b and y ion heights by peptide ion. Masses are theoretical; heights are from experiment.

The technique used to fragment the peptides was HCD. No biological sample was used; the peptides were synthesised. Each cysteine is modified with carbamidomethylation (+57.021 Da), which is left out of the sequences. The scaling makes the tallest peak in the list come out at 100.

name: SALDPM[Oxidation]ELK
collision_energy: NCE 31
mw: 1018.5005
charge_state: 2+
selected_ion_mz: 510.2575
932.476 = 1 [y8+];
861.439 = 27 [y7+];
748.355 = 32 [y6+];
633.328 = 100 [y5+];
536.275 = 3 [y4+];
431.223 = 2 [y7++];
389.239 = 3 [y3+];
387.187 = 5 [b4+];
374.681 = 1 [y6++];
317.167 = 15 [y5++];
272.160 = 7 [b3+];
260.197 = 4 [y2+];
159.076 = 35 [b2+];
147.113 = 4 [y1+]

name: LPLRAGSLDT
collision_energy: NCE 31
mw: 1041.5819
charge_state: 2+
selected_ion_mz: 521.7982
929.505 = 57 [y9+];
923.531 = 56 [b9+];
832.452 = 31 [y8+];
808.504 = 51 [b8+];
719.368 = 12 [y7+];
695.420 = 33 [b7+];
608.388 = 6 [b6+];
551.366 = 3 [b5+];
480.329 = 6 [b4+];
465.256 = 100 [y9++];
462.269 = 53 [b9++];
404.756 = 2 [b8++];
348.214 = 11 [b7++];
324.228 = 2 [b3+];
235.092 = 46 [y2+];
211.144 = 26 [b2+];
120.066 = 95 [y1+]

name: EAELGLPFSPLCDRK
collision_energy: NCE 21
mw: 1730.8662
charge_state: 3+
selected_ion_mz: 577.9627
1119.562 = 2 [y9+];
875.440 = 1 [y7+];
801.919 = 2 [y14++];
788.408 = 1 [y6+];
766.401 = 18 [y13++];
701.879 = 25 [y12++];
645.337 = 100 [y11++];
616.826 = 14 [y10++];
613.319 = 1 [b6+];
560.284 = 91 [y9++];
511.758 = 1 [y8++];
443.214 = 1 [b4+];
438.224 = 3 [y7++];
330.130 = 7 [b3+];
303.214 = 2 [y2+];
201.087 = 5 [b2+];
147.113 = 1 [y1+]

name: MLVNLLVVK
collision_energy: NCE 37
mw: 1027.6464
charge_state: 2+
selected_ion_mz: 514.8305
897.613 = 27 [y8+];
784.529 = 100 [y7+];
685.461 = 57 [y6+];
571.418 = 29 [y5+];
458.334 = 25 [y4+];
345.250 = 37 [y3+];
344.200 = 11 [b3+];
246.181 = 69 [y2+];
245.132 = 82 [b2+];
147.113 = 46 [y1+]

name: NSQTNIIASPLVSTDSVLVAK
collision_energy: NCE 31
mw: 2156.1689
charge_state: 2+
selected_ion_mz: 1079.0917
1828.043 = 3 [y18+];
1726.995 = 6 [y17+];
1612.952 = 8 [y16+];
1499.868 = 74 [y15+];
1386.784 = 83 [y14+];
1315.747 = 68 [y13+];
1228.715 = 100 [y12+];
1139.605 = 1 [b11+];
1131.662 = 3 [y11+];
1018.578 = 13 [y10+];
929.469 = 8 [b9+];
919.509 = 45 [y9+];
842.437 = 11 [b8+];
832.477 = 13 [y8+];
771.400 = 22 [b7+];
731.430 = 12 [y7+];
658.315 = 90 [b6+];
616.403 = 33 [y6+];
545.231 = 28 [b5+];
529.371 = 10 [y5+];
431.188 = 36 [b4+];
430.302 = 33 [y4+];
330.141 = 38 [b3+];
317.218 = 17 [y3+];
218.150 = 24 [y2+];
202.082 = 12 [b2+];
147.113 = 9 [y1+]

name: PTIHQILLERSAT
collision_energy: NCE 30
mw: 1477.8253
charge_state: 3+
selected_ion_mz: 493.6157
1030.589 = 7 [y9+];
902.531 = 19 [y8+];
803.477 = 8 [b7+];
789.446 = 82 [y7+];
691.394 = 26 [y12++];
690.393 = 30 [b6+];
680.391 = 8 [b12++];
676.362 = 100 [y6+];
644.872 = 8 [b11++];
640.870 = 6 [y11++];
584.328 = 23 [y10++];
577.309 = 42 [b5+];
563.278 = 45 [y5+];
449.251 = 21 [b4+];
434.236 = 10 [y4+];
402.242 = 12 [b7++];
395.227 = 2 [y7++];
345.700 = 39 [b6++];
338.685 = 4 [y6++];
312.192 = 3 [b3+];
289.158 = 89 [b5++];
225.129 = 4 [b4++];
199.108 = 7 [b2+];
191.103 = 2 [y2+];
120.066 = 23 [y1+]

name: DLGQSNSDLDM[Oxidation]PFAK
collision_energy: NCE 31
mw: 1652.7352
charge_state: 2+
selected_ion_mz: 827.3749
1425.631 = 5 [y13+];
1368.610 = 1 [y12+];
1240.551 = 42 [y11+];
1192.479 = 1 [b11+];
1153.519 = 20 [y10+];
1039.476 = 27 [y9+];
952.444 = 20 [y8+];
837.417 = 20 [y7+];
817.332 = 2 [b8+];
724.333 = 28 [y6+];
702.305 = 3 [b7+];
609.307 = 35 [y5+];
501.230 = 8 [b5+];
462.271 = 100 [y4+];
414.198 = 12 [b4+];
365.218 = 8 [y3+];
286.140 = 16 [b3+];
229.118 = 75 [b2+];
218.150 = 25 [y2+];
147.113 = 13 [y1+]

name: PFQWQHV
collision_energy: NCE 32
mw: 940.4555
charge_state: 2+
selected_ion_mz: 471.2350
844.410 = 50 [y6+];
824.384 = 3 [b6+];
697.342 = 26 [y5+];
687.325 = 11 [b5+];
569.283 = 32 [y4+];
559.266 = 8 [b4+];
422.709 = 2 [y6++];
412.696 = 7 [b6++];
383.204 = 14 [y3+];
373.187 = 35 [b3+];
255.145 = 100 [y2+];
245.128 = 40 [b2+];
118.086 = 3 [y1+]

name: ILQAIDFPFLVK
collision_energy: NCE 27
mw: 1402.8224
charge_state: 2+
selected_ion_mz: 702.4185
1290.746 = 4 [y11+];
1257.724 = 1 [b11+];
1177.662 = 43 [y10+];
1158.656 = 1 [b10+];
1049.603 = 100 [y9+];
1045.572 = 2 [b9+];
978.566 = 68 [y8+];
865.482 = 95 [y7+];
801.451 = 3 [b7+];
750.455 = 42 [y6+];
654.382 = 4 [b6+];
645.876 = 10 [y11++];
603.386 = 41 [y5+];
589.334 = 29 [y10++];
539.355 = 10 [b5+];
506.334 = 3 [y4+];
489.787 = 3 [y8++];
426.271 = 49 [b4+];
359.265 = 6 [y3+];
355.234 = 52 [b3+];
246.181 = 11 [y2+];
227.175 = 42 [b2+];
147.113 = 13 [y1+]

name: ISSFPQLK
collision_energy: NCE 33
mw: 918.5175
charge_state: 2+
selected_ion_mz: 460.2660
806.441 = 77 [y7+];
719.409 = 66 [y6+];
660.335 = 4 [b6+];
632.377 = 14 [y5+];
485.308 = 100 [y4+];
403.724 = 2 [y7++];
388.255 = 3 [y3+];
360.208 = 41 [y6++];
260.197 = 10 [y2+];
201.123 = 25 [b2+];
147.113 = 7 [y1+]

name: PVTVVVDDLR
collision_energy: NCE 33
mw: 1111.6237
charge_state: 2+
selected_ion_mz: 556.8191
1015.578 = 15 [y9+];
916.510 = 100 [y8+];
825.435 = 1 [b8+];
815.462 = 26 [y7+];
716.394 = 44 [y6+];
617.325 = 23 [y5+];
518.257 = 7 [y4+];
496.313 = 4 [b5+];
403.230 = 11 [y3+];
397.245 = 10 [b4+];
298.176 = 24 [b3+];
288.203 = 50 [y2+];
197.128 = 33 [b2+];
175.119 = 8 [y1+]

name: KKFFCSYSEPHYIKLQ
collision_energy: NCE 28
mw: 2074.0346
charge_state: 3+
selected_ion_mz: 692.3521
1364.684 = 4 [y11+];
1177.535 = 29 [b9+];
1114.589 = 7 [y9+];
1048.492 = 3 [b8+];
1027.557 = 3 [y8+];
973.977 = 23 [y15++];
964.990 = 20 [b15++];
961.460 = 4 [b7+];
909.930 = 50 [y14++];
908.448 = 15 [b14++];
898.515 = 31 [y7+];
844.401 = 14 [b13++];
836.395 = 25 [y13++];
801.462 = 10 [y6+];
787.858 = 16 [b12++];
762.861 = 22 [y12++];
711.365 = 3 [b5+];
706.327 = 22 [b11++];
682.846 = 9 [y11++];
664.403 = 30 [y5+];
637.797 = 6 [b10++];
589.271 = 9 [b9++];
557.798 = 7 [y9++];
551.334 = 6 [b4+];
501.340 = 20 [y4+];
449.761 = 100 [y7++];
404.266 = 13 [b3+];
401.235 = 17 [y6++];
388.255 = 28 [y3+];
276.171 = 4 [b4++];
260.160 = 25 [y2+];
257.197 = 28 [b2+];
147.076 = 73 [y1+];
129.102 = 84 [b2++]

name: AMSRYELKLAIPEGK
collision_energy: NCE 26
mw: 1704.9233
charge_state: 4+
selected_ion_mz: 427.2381
979.503 = 2 [b8+];
851.408 = 10 [b7+];
738.324 = 5 [b6+];
727.435 = 5 [y7+];
638.858 = 6 [b11++];
614.351 = 7 [y6+];
582.316 = 53 [b10++];
546.797 = 15 [b9++];
545.636 = 26 [y14+++];
543.314 = 4 [y5+];
490.255 = 6 [b8++];
484.811 = 4 [y9++];
472.945 = 1 [y12+++];
446.218 = 1 [b4+];
430.230 = 100 [y4+];
428.269 = 3 [y8++];
388.546 = 4 [b10+++];
369.666 = 3 [b6++];
364.221 = 1 [y7++];
333.177 = 11 [y3+];
215.618 = 59 [y4++];
204.134 = 31 [y2+];
147.113 = 4 [y1+]

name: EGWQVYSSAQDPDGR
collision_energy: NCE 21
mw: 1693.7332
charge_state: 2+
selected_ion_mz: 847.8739
1463.607 = 2 [b13+];
1322.597 = 12 [y12+];
1251.528 = 17 [b11+];
1194.539 = 36 [y11+];
1136.501 = 10 [b10+];
1095.470 = 100 [y10+];
1008.442 = 6 [b9+];
937.405 = 4 [b8+];
932.407 = 63 [y9+];
850.373 = 9 [b7+];
845.375 = 34 [y8+];
783.353 = 2 [y14++];
763.341 = 25 [b6+];
758.343 = 22 [y7+];
754.842 = 14 [y13++];
687.306 = 19 [y6+];
661.802 = 8 [y12++];
600.278 = 46 [b5+];
559.247 = 32 [y5+];
501.209 = 22 [b4+];
444.220 = 48 [y4+];
373.151 = 10 [b3+];
347.167 = 1 [y3+];
232.140 = 9 [y2+];
175.119 = 2 [y1+]